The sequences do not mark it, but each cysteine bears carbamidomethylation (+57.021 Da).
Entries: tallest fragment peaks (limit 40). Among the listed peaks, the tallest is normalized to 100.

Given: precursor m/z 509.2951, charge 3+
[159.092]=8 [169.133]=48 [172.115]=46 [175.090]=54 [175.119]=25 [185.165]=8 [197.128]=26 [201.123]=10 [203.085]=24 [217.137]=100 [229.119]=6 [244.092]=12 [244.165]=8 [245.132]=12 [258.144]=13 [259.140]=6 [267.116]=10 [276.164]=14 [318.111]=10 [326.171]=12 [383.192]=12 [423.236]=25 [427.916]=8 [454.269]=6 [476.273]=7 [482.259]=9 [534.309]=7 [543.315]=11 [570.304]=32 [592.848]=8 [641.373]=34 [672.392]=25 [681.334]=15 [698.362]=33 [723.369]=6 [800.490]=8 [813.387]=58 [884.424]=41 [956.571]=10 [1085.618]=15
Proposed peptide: MIPVEGVKPVSIEK - very strong
PTMs: none | Elemental formula: C69H120N16O20S | Monoisotopic mass: 1524.8586 Da | Organism: Ruegeria pomeroyi | Residues the ladder does not order: M1-I2, G6-V7, P9-V10, S11-K14
Assigned peaks:
217.137,a2
245.132,b2
258.144,y2-H2O
326.171,int PVE
383.192,int PVEG
427.916,y12+++
476.273,y4
482.259,int PVEGV
534.309,y10-H2O++
543.315,y10++
570.304,b5
592.848,y11++
641.373,y12++
672.392,y6
800.490,y7
956.571,y9
1085.618,y10
Another precursor seems to contribute: MADQFFTR (2+, m/z 508.24): y1 175.119, b2 203.085, b3 318.111, y3 423.236, y5 698.362, y6 813.387, y7 884.424

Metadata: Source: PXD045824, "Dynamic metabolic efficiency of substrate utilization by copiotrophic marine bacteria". Species in the dataset: Alteromonas macleodii and Ruegeria pomeroyi DSS-3. Sample conditions: strain: DSS-3; material: cells; medium: acetate. Digest: trypsin. Spectra from Orbitrap Fusion.